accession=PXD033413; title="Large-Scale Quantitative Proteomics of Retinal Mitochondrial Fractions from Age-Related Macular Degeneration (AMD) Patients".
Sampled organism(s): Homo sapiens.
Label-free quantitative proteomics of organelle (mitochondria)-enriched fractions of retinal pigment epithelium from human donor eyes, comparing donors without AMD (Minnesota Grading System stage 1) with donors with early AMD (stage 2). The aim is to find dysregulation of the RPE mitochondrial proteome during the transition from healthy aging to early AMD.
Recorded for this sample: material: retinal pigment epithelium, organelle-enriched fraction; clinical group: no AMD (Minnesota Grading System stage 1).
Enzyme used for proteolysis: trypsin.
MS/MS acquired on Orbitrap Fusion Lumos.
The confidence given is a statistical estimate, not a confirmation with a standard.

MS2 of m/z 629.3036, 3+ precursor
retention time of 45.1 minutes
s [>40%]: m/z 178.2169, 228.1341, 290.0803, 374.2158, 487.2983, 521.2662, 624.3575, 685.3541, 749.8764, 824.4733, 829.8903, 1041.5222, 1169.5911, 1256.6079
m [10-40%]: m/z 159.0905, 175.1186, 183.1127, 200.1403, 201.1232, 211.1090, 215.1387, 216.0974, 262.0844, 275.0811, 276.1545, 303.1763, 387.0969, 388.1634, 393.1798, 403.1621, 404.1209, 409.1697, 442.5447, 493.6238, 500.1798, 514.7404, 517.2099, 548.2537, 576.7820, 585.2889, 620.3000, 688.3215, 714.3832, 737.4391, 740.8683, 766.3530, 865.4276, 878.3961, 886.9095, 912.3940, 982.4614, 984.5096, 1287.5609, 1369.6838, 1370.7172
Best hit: INC(cam)ELSQGC(cam)SLHLAQR, almost certain, 99%
Calculated monoisotopic mass: 1884.8935 Da | Precursor mass error: -2.4 ppm | Share of listed intensity explained: 79% | Cleavages seen: 15 of 15 | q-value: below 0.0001 | Source protein: Sortilin-related receptor (SORL1, Q92673)
Fragment matches: 175.1186 y1, 183.1127 LS-H2O internal, 200.1403 a2, 201.1232 LS internal, 211.1090 b2-NH3, 216.0974 SQ internal, 228.1341 b2, 262.0844 C(cam)E-CO internal, 275.0811 NC(cam) internal, 290.0803 C(cam)E internal, 303.1763 y2, 374.2158 y3, 388.1634 b3, 403.1621 C(cam)EL internal, 404.1209 NC(cam)E internal, 487.2983 y4, 500.1798 b4-NH3, 517.2099 b4, 521.2662 y9++, 576.7820 y10-NH3++, 585.2889 y10++, 620.3000 y11-NH3++, 624.3575 y5, 685.3541 y12++, 737.4391 y6, 740.8683 y13-H2O++, 749.8764 y13++, 824.4733 y7, 829.8903 y14++, 878.3961 y15-NH3++, 886.9095 y15++, 984.5096 y8, 1041.5222 y9, 1169.5911 y10, 1256.6079 y11, 1369.6838 y12